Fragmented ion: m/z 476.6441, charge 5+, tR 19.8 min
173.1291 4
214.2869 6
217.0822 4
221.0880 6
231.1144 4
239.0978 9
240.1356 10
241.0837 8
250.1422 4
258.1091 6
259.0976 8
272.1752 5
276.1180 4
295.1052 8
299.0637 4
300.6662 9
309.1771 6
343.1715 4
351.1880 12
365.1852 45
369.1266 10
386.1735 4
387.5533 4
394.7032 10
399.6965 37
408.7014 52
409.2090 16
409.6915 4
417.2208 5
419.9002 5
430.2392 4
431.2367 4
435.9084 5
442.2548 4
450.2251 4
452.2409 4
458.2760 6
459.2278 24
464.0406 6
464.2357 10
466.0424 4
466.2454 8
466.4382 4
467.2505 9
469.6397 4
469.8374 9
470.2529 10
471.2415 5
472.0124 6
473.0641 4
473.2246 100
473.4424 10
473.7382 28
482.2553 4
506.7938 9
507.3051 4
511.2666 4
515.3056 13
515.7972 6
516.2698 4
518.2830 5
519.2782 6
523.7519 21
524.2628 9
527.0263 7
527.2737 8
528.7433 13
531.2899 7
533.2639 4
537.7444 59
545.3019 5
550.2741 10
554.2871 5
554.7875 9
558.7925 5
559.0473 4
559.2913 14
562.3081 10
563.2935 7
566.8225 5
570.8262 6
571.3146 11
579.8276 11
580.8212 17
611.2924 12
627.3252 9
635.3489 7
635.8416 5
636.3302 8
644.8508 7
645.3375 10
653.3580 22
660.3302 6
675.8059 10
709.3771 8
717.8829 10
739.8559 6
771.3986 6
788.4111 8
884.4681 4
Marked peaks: [(217.08, "internal ES"), (250.14, "b4++"), (258.11, "y2-H2O+"), (259.10, "y2-NH3+"), (276.12, "y2+"), (300.67, "b5++"), (343.17, "internal RGE"), (365.19, "b6++"), (386.17, "y3-H2O+"), (399.70, "b7-H2O++"), (408.70, "b7++"), (435.91, "y10+++"), (442.25, "y7-H2O++"), (473.22, "b8++"), (482.26, "b4-NH3+"), (506.79, "y8-NH3++"), (515.31, "y8++"), (528.74, "b9-H2O++"), (537.74, "b9++"), (570.83, "y9-H2O++"), (571.31, "y9-NH3++"), (579.83, "y9++"), (644.85, "y10-NH3++"), (653.36, "y10++"), (660.33, "y5+"), (675.81, "b11++"), (709.38, "y11-NH3++"), (717.88, "y11++"), (739.86, "b12++"), (771.40, "y6-NH3+"), (788.41, "y6+"), (884.47, "y7-NH3+")]
Candidate: RRGETESEEFEKLKQKQQE [firm, 99%]
PTMs: none
Formula: C99H163N31O37
Precursor mass error: +0.6 ppm
Species: Homo sapiens
Precursor neutral mass: 2378.184 Da
Order not shown by the fragments: R1-E4, Q15-Q17, Q18-E19

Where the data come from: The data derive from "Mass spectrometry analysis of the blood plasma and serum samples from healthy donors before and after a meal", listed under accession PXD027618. The sample is from Homo sapiens. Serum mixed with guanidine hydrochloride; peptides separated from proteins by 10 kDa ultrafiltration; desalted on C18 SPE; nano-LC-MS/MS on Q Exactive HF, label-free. Sample conditions: material: blood serum; clinical group: healthy; extract: endogenous peptides (below 10 kDa ultrafiltrate, C18 desalted). Protease: none. For these measurements the instrument was Q Exactive HF.